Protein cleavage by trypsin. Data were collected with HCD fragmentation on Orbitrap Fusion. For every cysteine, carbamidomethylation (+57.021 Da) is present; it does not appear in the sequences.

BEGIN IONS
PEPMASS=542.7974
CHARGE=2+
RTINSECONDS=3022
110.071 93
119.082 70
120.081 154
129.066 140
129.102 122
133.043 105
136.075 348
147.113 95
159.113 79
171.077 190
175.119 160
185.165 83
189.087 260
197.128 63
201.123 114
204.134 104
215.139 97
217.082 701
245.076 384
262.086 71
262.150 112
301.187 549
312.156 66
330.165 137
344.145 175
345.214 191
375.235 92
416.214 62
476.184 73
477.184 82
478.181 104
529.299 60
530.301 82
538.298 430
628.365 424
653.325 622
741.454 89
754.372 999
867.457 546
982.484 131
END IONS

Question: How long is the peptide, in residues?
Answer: The peptide is 10 residues long.

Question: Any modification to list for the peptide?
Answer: Nope.

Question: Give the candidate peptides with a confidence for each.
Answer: DEVIPSVPTK - high, 98%

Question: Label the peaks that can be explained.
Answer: 129.10 y1-H2O, 147.11 y1, 217.08 a2, 245.08 b2, 344.15 b3, 345.21 y3, 628.37 y6, 741.45 y7
Apparently also in the isolation window: TDLTDYLSR (2+), giving 175.12 y1, 262.15 y2, 330.17 b3, 375.24 y3, 538.30 y4, 653.33 y5, 754.37 y6, 867.46 y7, 982.48 y8